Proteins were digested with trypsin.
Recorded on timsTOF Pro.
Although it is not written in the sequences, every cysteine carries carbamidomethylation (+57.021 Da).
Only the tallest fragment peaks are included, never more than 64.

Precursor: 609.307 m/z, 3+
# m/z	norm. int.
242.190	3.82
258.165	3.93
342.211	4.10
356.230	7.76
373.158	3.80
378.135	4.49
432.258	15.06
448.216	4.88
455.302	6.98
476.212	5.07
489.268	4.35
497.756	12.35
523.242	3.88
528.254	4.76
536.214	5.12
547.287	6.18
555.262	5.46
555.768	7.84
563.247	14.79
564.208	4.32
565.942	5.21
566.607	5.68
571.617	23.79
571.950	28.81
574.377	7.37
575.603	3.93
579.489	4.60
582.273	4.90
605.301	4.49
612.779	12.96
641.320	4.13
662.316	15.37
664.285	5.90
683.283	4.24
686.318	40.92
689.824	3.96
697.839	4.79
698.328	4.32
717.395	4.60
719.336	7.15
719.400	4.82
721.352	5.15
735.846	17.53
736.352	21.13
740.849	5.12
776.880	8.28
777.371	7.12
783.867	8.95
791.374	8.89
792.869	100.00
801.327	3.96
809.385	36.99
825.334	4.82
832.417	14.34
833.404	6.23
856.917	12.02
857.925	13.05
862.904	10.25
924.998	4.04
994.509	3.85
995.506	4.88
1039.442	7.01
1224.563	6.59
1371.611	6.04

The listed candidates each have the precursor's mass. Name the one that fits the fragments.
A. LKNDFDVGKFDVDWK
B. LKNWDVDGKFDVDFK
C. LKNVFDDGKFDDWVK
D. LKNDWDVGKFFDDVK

LKNVFDDGKFDDWVK, option C. Tally of matched b and y ions: 12 for A, 5 for B, 20 for C and 5 for D.

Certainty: near certain, 99%
Annotation: 242.190 is b2, 356.230 is b3, 432.258 is y3, 455.302 is b4, 476.212 is internal-NVFD, 497.756 is y8++, 547.287 is y4, 555.262 is y9++, 564.208 is internal-FDDW, 571.617 is y14+++, 571.950 is y14+++ M+1, 612.779 is y10++, 662.316 is y5, 686.318 is y11++, 697.839 is b12++, 717.395 is b6, 735.846 is y12++, 736.352 is y12++ M+1, 783.867 is y13-H2O++, 791.374 is y6-H2O, 792.869 is y13++, 809.385 is y6, 832.417 is b7, 856.917 is y14++, 994.509 is y8, 1224.563 is y10, 1371.611 is y11